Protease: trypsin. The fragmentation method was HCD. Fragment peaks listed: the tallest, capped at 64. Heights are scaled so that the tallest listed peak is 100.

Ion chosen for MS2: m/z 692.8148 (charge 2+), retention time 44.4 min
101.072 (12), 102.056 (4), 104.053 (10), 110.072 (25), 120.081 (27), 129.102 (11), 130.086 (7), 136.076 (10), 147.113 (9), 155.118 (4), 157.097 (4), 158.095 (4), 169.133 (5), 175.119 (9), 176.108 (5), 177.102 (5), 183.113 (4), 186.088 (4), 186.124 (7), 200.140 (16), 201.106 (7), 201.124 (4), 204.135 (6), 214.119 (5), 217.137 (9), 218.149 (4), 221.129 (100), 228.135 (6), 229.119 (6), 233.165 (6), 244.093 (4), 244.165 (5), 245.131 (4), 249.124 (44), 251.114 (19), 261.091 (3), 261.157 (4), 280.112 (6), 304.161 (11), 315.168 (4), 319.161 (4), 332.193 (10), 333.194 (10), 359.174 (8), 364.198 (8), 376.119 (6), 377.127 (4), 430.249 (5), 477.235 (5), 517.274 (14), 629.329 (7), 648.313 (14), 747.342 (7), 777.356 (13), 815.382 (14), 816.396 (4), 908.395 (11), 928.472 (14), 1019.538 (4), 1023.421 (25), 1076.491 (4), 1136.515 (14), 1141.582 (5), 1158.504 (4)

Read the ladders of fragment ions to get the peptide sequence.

Precursor neutral mass is 1383.615 Da (m/z 692.8148, charge state 2+).

y ladder (C-terminus first), start = water + proton (19.018):
y1 147.113: +128.095 = K
y2 218.149: +71.036 = A
y3 332.193: +114.044 = N
y5 517.274: +185.081 = a gap that fits A + N, or G + Q (order open)
y6 648.313: +131.039 = M
y7 777.356: +129.043 = E
y8 908.395: +131.039 = M
y9 1023.421: +115.026 = D
y10 1136.515: +113.094 = L/I
Taking the last y ion from MH+ leaves 248.11 = a gap that fits F + T (order open)

b ladder, read from the N-terminal end, beginning with a proton (1.007):
b2 249.124: +248.117 = a gap that fits F + T (order open)
b4 477.235: +228.111 = a gap that fits D + L/I, or E + V, or M + P (order open)

Partial sequence: [gap 248.117]LDMEM[gap 185.081]NAK. L stands for leucine or isoleucine, which have the same mass.

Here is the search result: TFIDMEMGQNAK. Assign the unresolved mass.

TF weighs 248.116, for the gap of 248.117.
GQ weighs 185.080, for the gap of 185.081.
The whole peptide comes to 1383.616 Da, against 1383.615 measured.

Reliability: 99%
Peaks accounted for: 147.113 (y1); 218.149 (y2); 332.193 (y3); 517.274 (y5); 648.313 (y6); 777.356 (y7); 908.395 (y8); 1023.421 (y9); 1136.515 (y10); 249.124 (b2); 477.235 (b4); 129.102 (y1-H2O); 130.086 (y1-NH3); 200.140 (y2-H2O); 201.124 (y2-NH3); 315.168 (y3-NH3); 221.129 (a2); 186.088 (internal GQ); 229.119 (internal ID); 233.165 (internal FI-CO); 261.091 (internal ME); 261.157 (internal FI); 376.119 (internal DME); 101.072 (imm Q); 102.056 (imm E); 104.053 (imm M); 120.081 (imm F)
Another precursor seems to contribute: IMNVIGEPIDER, charge 2, m/z 693.36; its peaks: 175.119 (y1); 245.131 (b2); 304.161 (y2); 359.174 (b3); 629.329 (y5); 928.472 (y8); 1141.582 (y10)